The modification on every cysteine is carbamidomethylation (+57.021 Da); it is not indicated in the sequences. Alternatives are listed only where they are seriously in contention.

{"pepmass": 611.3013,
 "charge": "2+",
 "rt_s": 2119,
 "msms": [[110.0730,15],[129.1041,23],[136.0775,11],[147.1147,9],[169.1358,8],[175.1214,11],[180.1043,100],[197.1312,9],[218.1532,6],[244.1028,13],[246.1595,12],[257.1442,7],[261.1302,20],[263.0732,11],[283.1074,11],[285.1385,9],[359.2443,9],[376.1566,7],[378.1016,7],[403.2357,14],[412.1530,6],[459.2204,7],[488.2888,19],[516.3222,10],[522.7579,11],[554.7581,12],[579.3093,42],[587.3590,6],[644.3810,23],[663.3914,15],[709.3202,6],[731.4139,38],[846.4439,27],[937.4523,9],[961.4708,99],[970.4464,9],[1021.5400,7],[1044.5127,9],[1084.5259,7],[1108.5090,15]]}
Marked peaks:
- 175.1214: y1
- 246.1595: y2
- 359.2443: y3
- 488.2888: y4
- 587.3590: y5
- 644.3810: y6
- 731.4139: y7
- 846.4439: y8
- 961.4708: y9
- 1108.5090: y10
- 554.7581: y10^2
- 261.1302: b2
- 376.1566: b3
- 1044.5127: y10-64
- 522.7579: y10-64^2
- 197.1312: b2-64
- 263.0732: internal M[Oxidation]D
- 378.1016: internal M[Oxidation]DD
Candidate peptides:
#1 IM[Oxidation]DDSGVEIAR [secure]
Formula: C49H84N14O20S
Monoisotopic mass: 1220.5707 Da
Precursor error: +14.2 ppm
Intensity explained: 50%
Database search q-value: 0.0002
Protein match: TerD family protein (RAK27_13145, A0AAW9JVI9)
Protein positions: 143-153
Measured neutral mass: 1220.588 Da
Residues the ladder does not order: none

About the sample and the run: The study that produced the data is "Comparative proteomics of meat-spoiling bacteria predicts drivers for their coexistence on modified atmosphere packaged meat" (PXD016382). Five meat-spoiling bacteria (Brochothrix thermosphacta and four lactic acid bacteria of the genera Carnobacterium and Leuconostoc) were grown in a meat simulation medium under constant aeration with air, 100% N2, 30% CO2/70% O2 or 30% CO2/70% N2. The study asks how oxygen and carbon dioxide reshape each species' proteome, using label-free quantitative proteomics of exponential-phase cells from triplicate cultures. Experimental condition: material: bacterial cells; medium: meat simulation medium; time: exponential growth phase. Proteolysis was carried out with trypsin. Fragmentation by HCD; spectra measured on Q Exactive HF-X.